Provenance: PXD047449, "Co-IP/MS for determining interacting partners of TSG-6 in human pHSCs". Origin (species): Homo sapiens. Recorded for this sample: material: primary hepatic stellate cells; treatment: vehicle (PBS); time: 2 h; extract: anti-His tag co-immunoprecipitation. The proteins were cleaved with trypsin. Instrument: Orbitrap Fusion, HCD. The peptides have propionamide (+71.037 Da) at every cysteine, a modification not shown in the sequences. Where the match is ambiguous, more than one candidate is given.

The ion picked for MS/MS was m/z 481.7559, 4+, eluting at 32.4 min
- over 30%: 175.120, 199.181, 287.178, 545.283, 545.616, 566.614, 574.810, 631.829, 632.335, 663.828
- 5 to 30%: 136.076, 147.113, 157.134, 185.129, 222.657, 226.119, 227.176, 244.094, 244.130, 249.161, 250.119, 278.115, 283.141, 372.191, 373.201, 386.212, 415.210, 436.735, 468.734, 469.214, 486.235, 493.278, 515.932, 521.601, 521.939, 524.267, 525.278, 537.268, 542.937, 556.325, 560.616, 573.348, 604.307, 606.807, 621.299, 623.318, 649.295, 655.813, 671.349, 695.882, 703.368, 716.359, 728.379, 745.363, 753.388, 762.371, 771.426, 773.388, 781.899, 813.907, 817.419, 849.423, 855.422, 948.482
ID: ILAGDKNYITM(ox)DELRR
Match probability: 0.99
Mods: oxidation on M11 | Theoretical neutral mass: 1922.9884 Da | Precursor error: +3.2 ppm | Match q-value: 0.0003 | Species: Homo sapiens | Stretches of unproven order: G4-K6, T10-D12, L14-R15
Peak assignments:
  136.076 imm. Y
  175.120 y1
  199.181 a2
  222.657 y3²⁺
  227.176 b2
  244.094 int AGD
  287.178 y4²⁺
  372.191 int AGDK
  436.735 y7-CH4SO²⁺
  468.734 y7²⁺
  493.278 y8-CH4SO²⁺
  525.278 y8²⁺
  542.937 y13³⁺
  556.325 y4-NH3
  566.614 y14³⁺
  573.348 y4
  574.810 y9-CH4SO²⁺
  604.307 y15³⁺
  606.807 y9²⁺
  631.829 y10-CH4SO²⁺
  632.335 y10-CH4SO²⁺ M+1
  663.828 y10²⁺
  671.349 y5-NH3
  781.899 y13-CH4SO²⁺
  813.907 y13²⁺
  817.419 y14-CH4SO²⁺
  849.423 y14²⁺